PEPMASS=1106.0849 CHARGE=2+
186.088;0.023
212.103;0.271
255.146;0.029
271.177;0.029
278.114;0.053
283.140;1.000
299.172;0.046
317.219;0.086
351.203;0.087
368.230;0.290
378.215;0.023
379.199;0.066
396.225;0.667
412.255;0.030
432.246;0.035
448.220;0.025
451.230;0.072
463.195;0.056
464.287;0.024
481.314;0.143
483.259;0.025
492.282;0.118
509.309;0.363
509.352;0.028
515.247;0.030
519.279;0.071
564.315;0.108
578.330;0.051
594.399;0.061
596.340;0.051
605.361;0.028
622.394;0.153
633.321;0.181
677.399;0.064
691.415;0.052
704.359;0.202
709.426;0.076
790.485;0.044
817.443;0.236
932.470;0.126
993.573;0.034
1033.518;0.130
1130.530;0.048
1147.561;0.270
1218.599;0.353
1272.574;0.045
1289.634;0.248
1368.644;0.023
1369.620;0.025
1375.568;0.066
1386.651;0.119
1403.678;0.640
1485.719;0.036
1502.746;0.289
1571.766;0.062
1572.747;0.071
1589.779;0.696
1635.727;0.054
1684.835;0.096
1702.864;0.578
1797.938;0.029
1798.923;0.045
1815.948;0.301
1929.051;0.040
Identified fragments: 186.09 (int NA), 212.10 (b2), 255.15 (a3), 283.14 (b3), 299.17 (int NAI), 317.22 (y3), 368.23 (a4), 378.22 (b4-H2O), 379.20 (b4-NH3), 396.23 (b4), 412.26 (int NAII), 432.25 (y4), 481.31 (a5), 492.28 (b5-NH3), 509.31 (b5), 519.28 (y5), 594.40 (a6), 605.36 (b6-NH3), 622.39 (b6), 633.32 (y6), 691.42 (b7-H2O), 704.36 (y7), 709.43 (b7), 790.49 (b8-H2O), 817.44 (y8), 932.47 (y9), 993.57 (b10), 1033.52 (y10), 1130.53 (y11-NH3), 1147.56 (y11), 1218.60 (y12), 1289.63 (y13), 1386.65 (y14-NH3), 1403.68 (y14), 1485.72 (y15-NH3), 1502.75 (y15), 1571.77 (y16-H2O), 1572.75 (y16-NH3), 1589.78 (y16), 1702.86 (y17), 1797.94 (y18-H2O), 1798.92 (y18-NH3), 1815.95 (y18)
Plausible peptides:
1) PNAIILSVNAANTDLANSDGLK - 0.75
2) NPAIILSVNAANTDLANSDGLK - 0.20
Two adjacent residues could be the other way round.

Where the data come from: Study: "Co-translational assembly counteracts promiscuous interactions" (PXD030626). The sample was taken from Saccharomyces cerevisiae. Recorded for this sample: material: affinity pull-down eluate. The proteins were cleaved with trypsin. The data come from Orbitrap Fusion Lumos. Processing: isotope clusters collapsed and converted to charge 1; other peaks left as measured.